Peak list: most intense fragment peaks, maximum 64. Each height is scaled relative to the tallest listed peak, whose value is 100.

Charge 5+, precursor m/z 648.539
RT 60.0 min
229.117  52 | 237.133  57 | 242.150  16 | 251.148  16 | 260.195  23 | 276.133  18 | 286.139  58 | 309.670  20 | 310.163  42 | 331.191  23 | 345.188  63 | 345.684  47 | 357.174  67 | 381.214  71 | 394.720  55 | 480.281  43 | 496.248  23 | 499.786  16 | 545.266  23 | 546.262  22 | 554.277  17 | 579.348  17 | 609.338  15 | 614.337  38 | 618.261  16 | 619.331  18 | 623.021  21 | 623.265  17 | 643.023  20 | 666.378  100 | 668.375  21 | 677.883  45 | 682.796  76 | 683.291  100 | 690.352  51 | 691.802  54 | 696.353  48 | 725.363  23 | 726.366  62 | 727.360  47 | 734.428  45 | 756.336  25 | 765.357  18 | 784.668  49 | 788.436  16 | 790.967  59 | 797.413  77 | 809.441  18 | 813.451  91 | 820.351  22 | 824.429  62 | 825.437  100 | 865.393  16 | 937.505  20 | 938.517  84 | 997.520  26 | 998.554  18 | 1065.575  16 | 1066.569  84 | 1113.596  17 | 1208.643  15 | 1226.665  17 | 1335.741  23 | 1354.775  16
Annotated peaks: 381.21 y3+ +YAK; 480.28 y4+ +V; 579.35 y5+ +V; 666.38 y6+ +S; 813.45 y7+ +F; 998.55 y9+ +GK; 499.79 y9++; 1113.60 y10+ +D; 1226.67 y11+ +L; 1354.78 y12+ +K; 677.88 y12++; 734.43 y13++ +L; 790.97 y14++ +L; 242.15 b2+ +QL; 554.28 b10++; 691.80 b12++ +C(+57.02)D; 619.33 b5-NH3+; 309.67 b5-H2O++; 310.16 b5-NH3++; 690.35 b6-NH3+; 345.19 b6-H2O++; 345.68 b6-NH3++; 788.44 b7-H2O+; 394.72 b7-H2O++; 545.27 b10-H2O++; 682.80 b12-H2O++; 683.29 b12-NH3++; 756.34 b13-H2O++; 820.35 b14-H2O++; 229.12 internal VE; 276.13 internal FQ; 286.14 internal VEG; 357.17 internal AVEG
ID: QLKEHAVEGDC(+57.02)DFQLLKLDGKFSVVYAK isolated at M+1 [0.90]
Mods: carbamidomethylation on C11; Elemental formula: C146H229N37O44S; Theoretical neutral mass: 3236.6540 Da; Neutral mass: 3237.659 Da (M+1 peak)

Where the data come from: Sample from Homo sapiens. Recorded for this sample: material: urine; method: MStern blot, Q Exactive, 75 min gradient, DDA. The digestion used trypsin. Fragmentation method: HCD.